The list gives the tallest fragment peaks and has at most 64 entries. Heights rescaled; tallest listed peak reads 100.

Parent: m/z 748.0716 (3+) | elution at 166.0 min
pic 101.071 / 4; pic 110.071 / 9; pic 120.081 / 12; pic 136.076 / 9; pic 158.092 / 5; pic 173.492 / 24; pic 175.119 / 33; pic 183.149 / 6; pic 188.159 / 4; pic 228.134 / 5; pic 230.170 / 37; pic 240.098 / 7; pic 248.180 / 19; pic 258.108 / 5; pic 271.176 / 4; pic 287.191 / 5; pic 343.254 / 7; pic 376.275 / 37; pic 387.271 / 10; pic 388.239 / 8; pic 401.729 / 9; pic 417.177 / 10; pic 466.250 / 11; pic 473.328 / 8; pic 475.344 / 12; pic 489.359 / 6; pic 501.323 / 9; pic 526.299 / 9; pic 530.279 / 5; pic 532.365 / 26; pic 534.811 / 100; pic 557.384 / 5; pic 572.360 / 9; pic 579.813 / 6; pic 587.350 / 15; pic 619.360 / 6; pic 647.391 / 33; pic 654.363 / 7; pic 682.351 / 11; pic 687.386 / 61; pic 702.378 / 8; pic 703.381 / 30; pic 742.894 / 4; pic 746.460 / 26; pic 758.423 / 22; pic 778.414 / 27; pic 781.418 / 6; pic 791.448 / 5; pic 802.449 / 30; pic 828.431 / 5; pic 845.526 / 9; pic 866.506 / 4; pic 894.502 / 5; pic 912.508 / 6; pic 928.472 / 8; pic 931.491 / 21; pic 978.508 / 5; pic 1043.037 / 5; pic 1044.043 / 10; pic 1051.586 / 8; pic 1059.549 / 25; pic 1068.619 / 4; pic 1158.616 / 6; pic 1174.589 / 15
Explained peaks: y1 = 175.119, y3 = 387.271, y5 = 587.350, y6 = 702.378, y9 = 1068.619, y9^2 = 534.811, y13^2 = 742.894, y14^2 = 778.414, y18^2 = 978.508, b1 = 287.191, b2 = 388.239, b3 = 501.323, b4 = 572.360, b5 = 687.386, b6 = 758.423, b10 = 1174.589, b14^2 = 828.431, b16^2 = 928.472, y1-17 = 158.092, y2-17 = 271.176, y9-17 = 1051.586, y9-17^2 = 526.299, a3 = 473.328, internal-ADA = 258.108, internal-PGFD = 417.177, internal-PLRDAE = 682.351, immonium F = 120.081, whole tag = 230.170
Top candidate: (+229.16)-GTIADAPGFDPLRDAEVLR (confident, 99%)
Modified residues: a TMT 6/10/11-plex tag on the N-terminus | Calculated mass: 2241.1956 Da | Matched intensity: 51% | Bonds covered: 11 of 18 | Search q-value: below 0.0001 | Precursor neutral mass: 2241.193 Da

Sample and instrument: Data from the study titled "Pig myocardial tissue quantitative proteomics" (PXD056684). Sample species: Sus scrofa domesticus. Recorded for this sample: strain: Large White; material: myocardial tissue. Digested with trypsin. Which instrument and fragmentation? Orbitrap Fusion and HCD.